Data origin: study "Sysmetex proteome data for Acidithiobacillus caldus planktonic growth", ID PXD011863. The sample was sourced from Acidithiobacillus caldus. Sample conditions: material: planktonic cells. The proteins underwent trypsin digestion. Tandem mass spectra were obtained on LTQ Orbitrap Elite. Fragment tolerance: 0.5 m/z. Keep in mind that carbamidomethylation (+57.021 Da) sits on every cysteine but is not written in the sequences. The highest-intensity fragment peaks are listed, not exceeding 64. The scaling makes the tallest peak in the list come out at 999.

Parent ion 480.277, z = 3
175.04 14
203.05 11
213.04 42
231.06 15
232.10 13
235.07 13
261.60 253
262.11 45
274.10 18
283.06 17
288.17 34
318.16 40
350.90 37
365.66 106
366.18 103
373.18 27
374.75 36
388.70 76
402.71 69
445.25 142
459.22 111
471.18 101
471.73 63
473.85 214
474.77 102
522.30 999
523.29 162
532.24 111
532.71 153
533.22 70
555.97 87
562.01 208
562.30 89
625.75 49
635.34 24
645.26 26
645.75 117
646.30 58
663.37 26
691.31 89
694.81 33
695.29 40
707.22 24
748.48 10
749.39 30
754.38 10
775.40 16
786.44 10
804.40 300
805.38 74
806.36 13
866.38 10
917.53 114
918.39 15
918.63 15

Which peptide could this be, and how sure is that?
LYREEILPHIR (99%)

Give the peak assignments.
- y4, 522.30
- b6, 804.40
- y4++, 261.60
- y4 M+1, 523.29
- b7, 917.53
- b7++, 459.22
- b4, 562.30
- b5, 691.31
- b6 M+1, 805.38
- b6++, 402.71
- y5++, 318.16
- y6++, 374.75
- y2, 288.17
- y10++, 663.37
- y5, 635.34
- b7 M+1, 918.39
- y6, 748.48

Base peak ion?
m/z 522.30 = y4; the last 4 residues (PHIR), charge 1+.